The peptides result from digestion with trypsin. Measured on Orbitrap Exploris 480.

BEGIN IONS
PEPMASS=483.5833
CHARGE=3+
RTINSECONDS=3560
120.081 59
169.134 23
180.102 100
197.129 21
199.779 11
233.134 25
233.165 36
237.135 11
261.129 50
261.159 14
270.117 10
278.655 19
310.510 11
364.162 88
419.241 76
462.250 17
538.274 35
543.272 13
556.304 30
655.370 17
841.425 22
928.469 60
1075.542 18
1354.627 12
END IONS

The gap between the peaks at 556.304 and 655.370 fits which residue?
The gap amounts to 99.066; the matching residue is valine (V) at residue mass 99.068.

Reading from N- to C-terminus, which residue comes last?
That is arginine (R).

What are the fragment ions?
419.241: y3 +PFR, 556.304: y4 +H, 278.655: y4^2, 655.370: y5 +V, 841.425: y7 +GE, 928.469: y8 +S, 1075.542: y9 +F, 538.274: y9^2, 261.129: b2 +IM[+15.9949], 197.129: b2-64, 233.134: a2, 462.250: prec-64^3, 233.165: LF-28 internal, 237.135: VH internal, 261.159: LF internal, 120.081: immonium F

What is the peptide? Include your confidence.
IM[+15.9949]LFSGEVHPFR
Certainty: 0.99
Runners-up: none

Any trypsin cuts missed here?
Missed sites: 0.

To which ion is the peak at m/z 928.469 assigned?
m/z: 928.469 | Ion: y8 | Description: the last 8 residues (SGEVHPFR), charge 1+

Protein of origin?
Beta-galactosidase A (lacA, Q2UCU3, Aspergillus oryzae), residues 60 to 71.

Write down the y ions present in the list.
y3, y4, y5, y7, y8 and y9.